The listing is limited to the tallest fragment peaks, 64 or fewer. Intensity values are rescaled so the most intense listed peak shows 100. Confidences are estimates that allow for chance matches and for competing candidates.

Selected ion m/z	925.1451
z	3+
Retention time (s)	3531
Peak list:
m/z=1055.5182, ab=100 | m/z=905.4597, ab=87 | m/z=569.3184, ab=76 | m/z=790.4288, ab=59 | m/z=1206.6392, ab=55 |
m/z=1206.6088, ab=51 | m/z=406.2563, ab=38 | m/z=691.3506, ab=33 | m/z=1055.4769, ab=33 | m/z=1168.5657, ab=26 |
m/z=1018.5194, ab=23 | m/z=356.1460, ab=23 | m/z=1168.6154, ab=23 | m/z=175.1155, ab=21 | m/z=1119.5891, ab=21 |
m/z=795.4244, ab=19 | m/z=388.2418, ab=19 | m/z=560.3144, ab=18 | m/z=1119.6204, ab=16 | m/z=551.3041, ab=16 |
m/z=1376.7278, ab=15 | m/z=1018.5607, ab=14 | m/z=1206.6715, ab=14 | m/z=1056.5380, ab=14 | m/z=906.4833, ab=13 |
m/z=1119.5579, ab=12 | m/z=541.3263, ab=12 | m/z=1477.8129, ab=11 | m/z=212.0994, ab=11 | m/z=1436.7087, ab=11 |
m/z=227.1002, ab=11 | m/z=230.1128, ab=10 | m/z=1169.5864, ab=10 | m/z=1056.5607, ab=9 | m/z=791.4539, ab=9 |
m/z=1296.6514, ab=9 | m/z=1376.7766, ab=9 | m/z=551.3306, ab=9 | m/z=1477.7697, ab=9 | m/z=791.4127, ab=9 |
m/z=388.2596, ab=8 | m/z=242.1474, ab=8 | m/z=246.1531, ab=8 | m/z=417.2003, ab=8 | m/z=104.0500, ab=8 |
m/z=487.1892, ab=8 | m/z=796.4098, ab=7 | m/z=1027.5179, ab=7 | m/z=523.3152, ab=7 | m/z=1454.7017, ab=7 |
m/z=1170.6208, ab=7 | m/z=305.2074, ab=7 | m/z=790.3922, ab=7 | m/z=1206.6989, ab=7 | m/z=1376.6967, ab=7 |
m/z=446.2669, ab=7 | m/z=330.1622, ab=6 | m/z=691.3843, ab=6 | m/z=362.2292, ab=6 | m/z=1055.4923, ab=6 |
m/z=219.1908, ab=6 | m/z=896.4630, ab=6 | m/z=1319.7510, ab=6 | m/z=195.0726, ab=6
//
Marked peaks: 175.1155: y1; 246.1531: y2; 446.2669: y4; 560.3144: y5; 691.3506: y6; 790.4288: y7; 905.4597: y8; 1018.5194: y9; 1119.5891: y10; 1206.6088: y11; 1376.7278: y13; 1477.7697: y14; 406.2563: b1; 569.3184: b2; 795.4244: b4; 1055.4923: b6; 1168.5657: b7; 1296.6514: b8; 1454.7017: b10; 551.3041: b2-H2O; 1436.7087: b10-H2O; 541.3263: a2; 212.0994: QT-H2O internal; 227.1002: PE internal; 230.1128: QT internal; 242.1474: IQ internal; 330.1622: TID internal; 104.0500: Imm-M
Best hit: (itraq8)-TYPEEMIQTGISTIDVMNSIAR, 99%
Molecular formula: C112[13C]7H197N30[15N]O40S2 | Intensity explained: 55% | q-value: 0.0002 | Stretches of unproven order: P3-E4, E5-M6, S19-I20

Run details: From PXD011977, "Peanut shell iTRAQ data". Origin (species): Arachis hypogaea. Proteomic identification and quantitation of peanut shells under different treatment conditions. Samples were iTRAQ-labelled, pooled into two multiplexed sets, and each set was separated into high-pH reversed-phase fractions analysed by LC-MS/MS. Cleavage enzyme: trypsin. Acquisition instrument: TripleTOF 5600.